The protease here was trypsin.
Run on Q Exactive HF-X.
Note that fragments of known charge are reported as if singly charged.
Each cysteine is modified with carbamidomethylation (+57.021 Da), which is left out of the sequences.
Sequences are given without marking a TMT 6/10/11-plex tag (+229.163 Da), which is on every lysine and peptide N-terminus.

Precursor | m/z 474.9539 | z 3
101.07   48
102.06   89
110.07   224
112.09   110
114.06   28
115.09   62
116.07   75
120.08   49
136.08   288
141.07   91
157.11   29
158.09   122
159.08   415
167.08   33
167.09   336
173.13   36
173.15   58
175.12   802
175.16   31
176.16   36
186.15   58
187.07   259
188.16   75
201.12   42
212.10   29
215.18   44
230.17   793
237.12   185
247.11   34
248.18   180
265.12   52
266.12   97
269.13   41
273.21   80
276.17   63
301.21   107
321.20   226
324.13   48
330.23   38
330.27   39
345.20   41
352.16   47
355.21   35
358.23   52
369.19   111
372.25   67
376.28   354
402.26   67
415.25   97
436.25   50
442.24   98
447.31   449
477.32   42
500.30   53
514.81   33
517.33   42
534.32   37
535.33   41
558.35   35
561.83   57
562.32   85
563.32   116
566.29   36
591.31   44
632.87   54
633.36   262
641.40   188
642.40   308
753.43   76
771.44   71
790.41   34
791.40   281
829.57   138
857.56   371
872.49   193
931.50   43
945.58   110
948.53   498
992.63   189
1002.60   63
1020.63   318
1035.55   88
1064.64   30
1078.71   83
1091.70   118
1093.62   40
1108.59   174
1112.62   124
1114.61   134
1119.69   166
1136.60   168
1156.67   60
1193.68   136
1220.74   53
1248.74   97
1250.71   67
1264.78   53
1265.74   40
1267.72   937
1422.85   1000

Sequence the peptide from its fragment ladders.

From precursor m/z 474.9539 and charge 3+, the neutral mass comes to 1421.840 Da.

b series | from N-terminus | start H+ (1.007):
b1 301.21: +300.20 = A with the terminal +229.16
b2 372.25: +71.04 = A
b3 500.30: +128.05 = Q
b4 857.56: +357.26 = K(+229.16)
b5 1020.63: +163.07 = Y
b6 1119.69: +99.06 = V
b7 1248.74: +129.05 = E
Taking water and the last b ion from MH+ leaves 156.10 = R

The matching sequence is AAQKYVER, which has a calculated mass of 1421.840 Da.

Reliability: 0.98
Ion assignments:
ion	m/z
imm. Q	101.07
imm. E	102.06
imm. R-NH3	112.09
imm. Y	136.08
y1-H2O	157.11
y1-NH3	158.09
y1	175.12
whole tag	230.17
a1	273.21
b1	301.21
b2	372.25
b3	500.30
y7++	561.83
y4	566.29
a4	829.57
b4	857.56
a5	992.63
b5	1020.63
a6	1091.70
b6	1119.69
a7	1220.74
b7	1248.74
precursor	1422.85